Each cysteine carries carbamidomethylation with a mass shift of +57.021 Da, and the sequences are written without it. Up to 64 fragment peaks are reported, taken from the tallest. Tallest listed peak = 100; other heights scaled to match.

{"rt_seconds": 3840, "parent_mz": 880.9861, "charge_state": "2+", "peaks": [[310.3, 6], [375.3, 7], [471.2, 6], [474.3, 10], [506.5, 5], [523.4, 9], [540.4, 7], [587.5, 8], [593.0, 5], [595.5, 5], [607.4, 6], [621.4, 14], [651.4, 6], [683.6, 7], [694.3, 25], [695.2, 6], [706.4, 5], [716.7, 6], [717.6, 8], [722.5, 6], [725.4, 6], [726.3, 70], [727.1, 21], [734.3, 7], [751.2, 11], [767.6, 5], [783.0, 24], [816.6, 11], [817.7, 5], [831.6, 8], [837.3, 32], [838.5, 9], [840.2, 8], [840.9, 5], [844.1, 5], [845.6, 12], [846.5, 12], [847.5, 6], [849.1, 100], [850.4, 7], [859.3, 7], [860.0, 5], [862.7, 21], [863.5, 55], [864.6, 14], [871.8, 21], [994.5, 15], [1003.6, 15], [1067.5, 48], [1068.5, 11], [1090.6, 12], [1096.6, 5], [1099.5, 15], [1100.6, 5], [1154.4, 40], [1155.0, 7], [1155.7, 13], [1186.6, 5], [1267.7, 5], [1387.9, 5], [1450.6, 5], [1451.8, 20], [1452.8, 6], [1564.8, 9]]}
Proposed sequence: VPLPSLSPTM(+15.99)QAGTIAR(+6.02) 0.99
Formula: C70[13C]6H131N21O24S; Explained intensity: 36%; Bond coverage: 7 of 16; Neutral mass: 1759.958 Da
Ions assigned: 310.3 b3; 523.4 y5; 607.4 b6; 694.3 b7; 695.2 b7 isotope; 722.5 y7; 726.3 y14 2+; 783.0 y15 2+; 831.6 y16 2+; 871.8 prec-H2O 2+; 1067.5 y10; 1068.5 y10 isotope; 1154.4 y11; 1451.8 y14; 1452.8 y14 isotope; 1564.8 y15

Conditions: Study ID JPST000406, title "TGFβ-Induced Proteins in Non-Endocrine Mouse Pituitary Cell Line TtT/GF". This sample is of Mus musculus origin. Sample conditions: strain: TtT/GF; material: cultured cells; silac mix: vehicle (light) and TGFβ (heavy); fraction: fraction 24. The protein sample was treated with trypsin for digestion. Instrument: LTQ Orbitrap. Fragment tolerance: 0.5 m/z.